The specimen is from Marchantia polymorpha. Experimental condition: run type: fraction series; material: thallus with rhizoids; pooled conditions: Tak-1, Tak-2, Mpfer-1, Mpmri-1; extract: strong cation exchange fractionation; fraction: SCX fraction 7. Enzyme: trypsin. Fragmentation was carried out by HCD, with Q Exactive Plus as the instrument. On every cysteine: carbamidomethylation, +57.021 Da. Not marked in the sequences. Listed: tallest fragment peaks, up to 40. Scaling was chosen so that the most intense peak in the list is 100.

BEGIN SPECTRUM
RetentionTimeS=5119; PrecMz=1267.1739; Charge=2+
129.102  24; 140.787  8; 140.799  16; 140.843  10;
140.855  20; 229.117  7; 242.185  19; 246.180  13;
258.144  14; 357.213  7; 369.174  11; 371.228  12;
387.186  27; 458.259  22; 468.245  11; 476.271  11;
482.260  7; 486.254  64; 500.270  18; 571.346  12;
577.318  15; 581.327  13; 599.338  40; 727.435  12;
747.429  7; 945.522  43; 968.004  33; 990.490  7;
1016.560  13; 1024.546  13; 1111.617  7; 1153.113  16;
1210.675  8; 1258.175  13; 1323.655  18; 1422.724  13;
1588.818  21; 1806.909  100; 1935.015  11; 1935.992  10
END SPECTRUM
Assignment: VETGVIKPGMVVCFAPTGLTTEVK (99%)
PTMs: only the fixed ones
Formula: C113H189N27O34S2
Theoretical neutral mass: 2532.3332 Da
Mass error: +0.0 ppm
Explained intensity: 87%
Bond coverage: 13 of 23
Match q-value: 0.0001
Stretches of unproven order: V1-E2, T3-G4, P8-V11, C13-F14, P16-T17, G18-L19, T21-E22, V23-K24
Peaks accounted for: 246.180 is y2, 476.271 is y4, 577.318 is y5, 747.429 is y7, 945.522 is y9, 1016.560 is y10, 1323.655 is y12, 1422.724 is y13, 1806.909 is y17, 1935.015 is y18, 968.004 is y18++, 1024.546 is y19++, 1153.113 is y22++, 229.117 is b2, 387.186 is b4, 486.254 is b5, 599.338 is b6, 727.435 is b7, 1111.617 is b11, 1210.675 is b12, 1588.818 is b15, 129.102 is y1-H2O, 357.213 is y3-H2O, 458.259 is y4-H2O, 369.174 is b4-H2O, 468.245 is b5-H2O, 581.327 is b6-H2O, 571.346 is a6, 1258.175 is precursor-H2O++, 242.185 is int IK, 258.144 is int TGV, 371.228 is int TGVI